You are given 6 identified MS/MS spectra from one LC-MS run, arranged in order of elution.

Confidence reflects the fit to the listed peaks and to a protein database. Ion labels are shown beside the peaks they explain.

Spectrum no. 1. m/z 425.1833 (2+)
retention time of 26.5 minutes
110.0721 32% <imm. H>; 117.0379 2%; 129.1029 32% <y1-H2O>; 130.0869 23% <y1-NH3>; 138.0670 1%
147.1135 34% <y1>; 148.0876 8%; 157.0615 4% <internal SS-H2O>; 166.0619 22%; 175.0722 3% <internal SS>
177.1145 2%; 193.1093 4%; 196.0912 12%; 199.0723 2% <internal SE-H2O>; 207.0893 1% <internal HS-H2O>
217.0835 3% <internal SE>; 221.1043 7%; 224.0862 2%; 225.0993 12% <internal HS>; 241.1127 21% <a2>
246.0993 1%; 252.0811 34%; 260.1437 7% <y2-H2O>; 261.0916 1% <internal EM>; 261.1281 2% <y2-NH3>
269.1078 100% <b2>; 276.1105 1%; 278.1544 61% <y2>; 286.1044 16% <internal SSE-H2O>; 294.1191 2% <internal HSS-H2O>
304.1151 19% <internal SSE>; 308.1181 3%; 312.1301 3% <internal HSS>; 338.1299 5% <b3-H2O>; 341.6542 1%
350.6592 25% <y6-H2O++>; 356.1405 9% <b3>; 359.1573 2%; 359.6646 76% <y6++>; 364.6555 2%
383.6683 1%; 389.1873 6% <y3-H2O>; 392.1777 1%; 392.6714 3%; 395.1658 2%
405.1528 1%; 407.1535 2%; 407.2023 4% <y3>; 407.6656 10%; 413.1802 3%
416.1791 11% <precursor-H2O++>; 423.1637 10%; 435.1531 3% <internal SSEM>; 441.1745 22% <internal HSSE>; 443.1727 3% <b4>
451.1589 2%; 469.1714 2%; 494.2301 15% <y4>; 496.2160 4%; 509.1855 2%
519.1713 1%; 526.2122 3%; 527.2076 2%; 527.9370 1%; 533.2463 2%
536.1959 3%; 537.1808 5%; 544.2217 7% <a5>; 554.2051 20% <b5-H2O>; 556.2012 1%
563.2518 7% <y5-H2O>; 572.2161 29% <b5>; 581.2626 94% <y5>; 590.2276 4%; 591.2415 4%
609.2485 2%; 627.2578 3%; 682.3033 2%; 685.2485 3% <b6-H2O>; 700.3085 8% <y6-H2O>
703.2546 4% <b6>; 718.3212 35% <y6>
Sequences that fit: {"MHSSEMK": 0.99}
Mods: none
Elemental formula: C33H56N10O12S2
Precursor error: -0.0 ppm
Protein: Uncharacterized protein CXorf38 (CXorf38, Q8TB03)
Measured neutral mass: 848.352 Da

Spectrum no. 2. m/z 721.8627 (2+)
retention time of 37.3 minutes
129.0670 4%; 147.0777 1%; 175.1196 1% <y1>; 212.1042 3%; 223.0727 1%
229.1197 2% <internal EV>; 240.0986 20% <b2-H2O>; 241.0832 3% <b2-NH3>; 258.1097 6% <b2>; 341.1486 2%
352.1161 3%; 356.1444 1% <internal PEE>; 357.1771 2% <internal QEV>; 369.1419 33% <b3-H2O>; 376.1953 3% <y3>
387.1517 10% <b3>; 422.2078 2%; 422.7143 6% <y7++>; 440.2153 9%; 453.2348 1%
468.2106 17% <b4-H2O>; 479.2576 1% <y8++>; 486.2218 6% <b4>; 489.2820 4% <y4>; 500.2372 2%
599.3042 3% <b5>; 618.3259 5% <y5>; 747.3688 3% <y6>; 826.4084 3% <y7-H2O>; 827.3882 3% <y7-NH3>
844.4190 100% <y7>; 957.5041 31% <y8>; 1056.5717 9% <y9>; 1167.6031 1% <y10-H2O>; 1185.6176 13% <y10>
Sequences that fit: {"EQEVLPEELSNR": 0.99}
Mods: none
Elemental formula: C60H99N17O24
Precursor error: +4.1 ppm
Protein: Uncharacterized protein CXorf38 (CXorf38, Q8TB03)
Measured neutral mass: 1441.711 Da

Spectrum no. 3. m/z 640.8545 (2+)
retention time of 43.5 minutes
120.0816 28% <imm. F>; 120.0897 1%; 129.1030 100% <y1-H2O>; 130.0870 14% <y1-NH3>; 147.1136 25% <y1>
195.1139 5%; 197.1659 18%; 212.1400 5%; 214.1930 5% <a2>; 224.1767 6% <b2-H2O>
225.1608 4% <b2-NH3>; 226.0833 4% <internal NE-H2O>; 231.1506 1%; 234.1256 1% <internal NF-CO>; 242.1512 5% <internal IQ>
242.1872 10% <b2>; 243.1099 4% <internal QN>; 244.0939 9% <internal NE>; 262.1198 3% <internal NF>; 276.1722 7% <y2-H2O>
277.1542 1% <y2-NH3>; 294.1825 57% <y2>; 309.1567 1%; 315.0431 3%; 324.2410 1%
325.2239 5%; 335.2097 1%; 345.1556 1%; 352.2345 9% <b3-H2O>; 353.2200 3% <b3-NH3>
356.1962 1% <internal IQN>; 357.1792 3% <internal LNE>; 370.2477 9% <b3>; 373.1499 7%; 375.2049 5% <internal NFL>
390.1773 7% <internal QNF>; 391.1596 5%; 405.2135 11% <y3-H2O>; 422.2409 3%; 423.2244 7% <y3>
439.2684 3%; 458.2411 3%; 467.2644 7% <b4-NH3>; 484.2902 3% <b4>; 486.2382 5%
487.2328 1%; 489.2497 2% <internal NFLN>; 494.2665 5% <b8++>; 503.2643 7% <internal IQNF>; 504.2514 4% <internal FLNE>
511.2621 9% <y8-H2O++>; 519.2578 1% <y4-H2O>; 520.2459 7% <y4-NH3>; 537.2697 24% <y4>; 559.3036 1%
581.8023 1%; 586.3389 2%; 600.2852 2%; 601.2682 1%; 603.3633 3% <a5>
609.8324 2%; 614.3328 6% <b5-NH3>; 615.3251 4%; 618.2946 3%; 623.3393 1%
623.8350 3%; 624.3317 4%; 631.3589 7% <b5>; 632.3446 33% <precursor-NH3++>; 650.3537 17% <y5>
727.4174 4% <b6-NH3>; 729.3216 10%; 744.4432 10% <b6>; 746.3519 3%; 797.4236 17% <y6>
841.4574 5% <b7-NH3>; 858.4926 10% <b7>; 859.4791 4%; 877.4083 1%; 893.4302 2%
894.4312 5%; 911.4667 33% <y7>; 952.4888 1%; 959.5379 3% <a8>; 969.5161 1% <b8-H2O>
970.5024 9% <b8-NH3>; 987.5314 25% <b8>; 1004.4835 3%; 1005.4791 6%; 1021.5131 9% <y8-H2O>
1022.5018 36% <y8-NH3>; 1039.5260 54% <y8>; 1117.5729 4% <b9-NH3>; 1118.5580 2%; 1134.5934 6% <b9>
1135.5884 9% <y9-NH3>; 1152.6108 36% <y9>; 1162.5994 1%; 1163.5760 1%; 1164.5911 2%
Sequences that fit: {"KIQNFLNEFK": 0.99}
Mods: none
Elemental formula: C60H93N15O16
Precursor error: +1.5 ppm
Protein: Uncharacterized protein CXorf38 (CXorf38, Q8TB03)
Measured neutral mass: 1279.694 Da

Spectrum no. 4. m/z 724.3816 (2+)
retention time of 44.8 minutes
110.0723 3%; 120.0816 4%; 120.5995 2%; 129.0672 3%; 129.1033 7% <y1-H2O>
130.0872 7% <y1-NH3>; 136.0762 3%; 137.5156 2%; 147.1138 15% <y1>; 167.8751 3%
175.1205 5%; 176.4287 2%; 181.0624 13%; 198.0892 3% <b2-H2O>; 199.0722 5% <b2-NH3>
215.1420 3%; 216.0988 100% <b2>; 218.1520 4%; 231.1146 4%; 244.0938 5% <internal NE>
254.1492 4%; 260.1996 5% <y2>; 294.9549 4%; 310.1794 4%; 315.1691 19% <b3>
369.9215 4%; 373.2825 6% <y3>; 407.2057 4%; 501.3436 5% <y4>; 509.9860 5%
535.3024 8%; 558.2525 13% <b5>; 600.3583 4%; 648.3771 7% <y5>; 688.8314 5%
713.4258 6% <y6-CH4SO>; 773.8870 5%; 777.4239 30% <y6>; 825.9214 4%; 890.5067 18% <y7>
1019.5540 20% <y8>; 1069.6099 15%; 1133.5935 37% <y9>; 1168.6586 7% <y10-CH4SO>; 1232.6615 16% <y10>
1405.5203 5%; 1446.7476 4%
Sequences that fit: {"SQVNEIEM[Oxidation]QLLK": 0.99}
Mods: oxidation on M8
Elemental formula: C61H106N16O22S
Precursor error: +6.8 ppm
Protein: Uncharacterized protein CXorf38 (CXorf38, Q8TB03)
Measured neutral mass: 1446.749 Da

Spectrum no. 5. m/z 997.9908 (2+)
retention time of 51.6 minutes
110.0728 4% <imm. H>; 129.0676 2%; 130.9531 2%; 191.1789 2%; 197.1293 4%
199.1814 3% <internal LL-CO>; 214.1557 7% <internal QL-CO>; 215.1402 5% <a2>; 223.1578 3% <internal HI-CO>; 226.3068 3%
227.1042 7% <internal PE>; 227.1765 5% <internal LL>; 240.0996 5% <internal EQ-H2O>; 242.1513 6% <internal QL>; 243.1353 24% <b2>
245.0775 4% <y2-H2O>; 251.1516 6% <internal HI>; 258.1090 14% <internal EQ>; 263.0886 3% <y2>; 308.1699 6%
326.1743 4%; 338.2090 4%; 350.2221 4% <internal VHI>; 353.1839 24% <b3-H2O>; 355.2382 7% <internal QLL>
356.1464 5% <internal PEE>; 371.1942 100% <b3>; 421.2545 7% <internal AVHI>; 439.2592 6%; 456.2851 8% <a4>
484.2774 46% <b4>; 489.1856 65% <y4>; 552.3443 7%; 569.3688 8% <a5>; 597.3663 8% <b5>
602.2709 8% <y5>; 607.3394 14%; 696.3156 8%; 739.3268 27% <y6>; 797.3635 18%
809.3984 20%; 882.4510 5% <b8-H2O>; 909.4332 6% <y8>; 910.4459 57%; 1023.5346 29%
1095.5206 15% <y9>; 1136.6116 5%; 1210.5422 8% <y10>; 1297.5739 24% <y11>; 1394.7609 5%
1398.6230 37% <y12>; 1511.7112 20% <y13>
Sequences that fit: {"IEQLLTSDWAVHIPEED": 0.99}
Mods: none
Elemental formula: C89H135N21O31
Precursor error: +1.9 ppm
Protein: Uncharacterized protein CXorf38 (CXorf38, Q8TB03)
Measured neutral mass: 1993.967 Da

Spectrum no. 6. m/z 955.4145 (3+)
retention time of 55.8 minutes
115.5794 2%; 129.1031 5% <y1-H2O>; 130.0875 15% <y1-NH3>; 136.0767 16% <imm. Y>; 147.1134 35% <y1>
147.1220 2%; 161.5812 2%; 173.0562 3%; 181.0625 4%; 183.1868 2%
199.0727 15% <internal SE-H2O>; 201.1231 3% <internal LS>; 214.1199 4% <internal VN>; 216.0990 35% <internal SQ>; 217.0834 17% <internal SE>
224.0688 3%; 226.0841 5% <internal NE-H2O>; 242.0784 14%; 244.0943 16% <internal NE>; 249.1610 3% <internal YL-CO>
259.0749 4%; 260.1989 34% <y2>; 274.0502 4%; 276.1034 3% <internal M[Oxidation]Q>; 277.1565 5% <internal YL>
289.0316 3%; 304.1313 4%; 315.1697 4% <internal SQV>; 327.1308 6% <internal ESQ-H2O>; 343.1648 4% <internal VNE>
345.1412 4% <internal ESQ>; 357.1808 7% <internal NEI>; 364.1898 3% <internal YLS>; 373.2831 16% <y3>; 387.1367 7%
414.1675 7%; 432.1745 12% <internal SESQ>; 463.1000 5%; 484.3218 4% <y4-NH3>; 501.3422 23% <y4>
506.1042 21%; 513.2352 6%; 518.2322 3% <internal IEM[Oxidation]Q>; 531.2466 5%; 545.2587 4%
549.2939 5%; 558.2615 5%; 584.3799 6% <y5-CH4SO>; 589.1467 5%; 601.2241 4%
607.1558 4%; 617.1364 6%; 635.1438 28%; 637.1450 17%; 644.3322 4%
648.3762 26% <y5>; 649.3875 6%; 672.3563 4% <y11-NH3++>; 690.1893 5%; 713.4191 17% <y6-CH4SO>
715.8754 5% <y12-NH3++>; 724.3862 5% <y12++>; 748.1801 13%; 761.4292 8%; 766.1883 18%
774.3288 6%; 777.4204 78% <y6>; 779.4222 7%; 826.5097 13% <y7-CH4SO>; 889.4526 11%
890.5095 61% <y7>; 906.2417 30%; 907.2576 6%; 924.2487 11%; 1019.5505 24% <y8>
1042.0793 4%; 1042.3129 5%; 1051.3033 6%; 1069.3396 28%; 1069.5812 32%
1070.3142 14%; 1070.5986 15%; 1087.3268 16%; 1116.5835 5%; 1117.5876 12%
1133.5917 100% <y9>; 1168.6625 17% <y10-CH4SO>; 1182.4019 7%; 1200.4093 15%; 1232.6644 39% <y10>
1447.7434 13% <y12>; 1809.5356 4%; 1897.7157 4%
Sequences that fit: {"GC[Carbamidomethyl]EC[Carbamidomethyl]EMGTYLSESQVNEIEM[Oxidation]QLLK": 0.90}
Mods: carbamidomethylation on C2, carbamidomethylation on C4 and oxidation on M20
Elemental formula: C117H190N30O45S4
Precursor error: -5.8 ppm
Protein: Uncharacterized protein CXorf38 (CXorf38, Q8TB03)
Measured neutral mass: 2863.222 Da

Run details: The origin of the sample is Homo sapiens. The fragments were produced by HCD.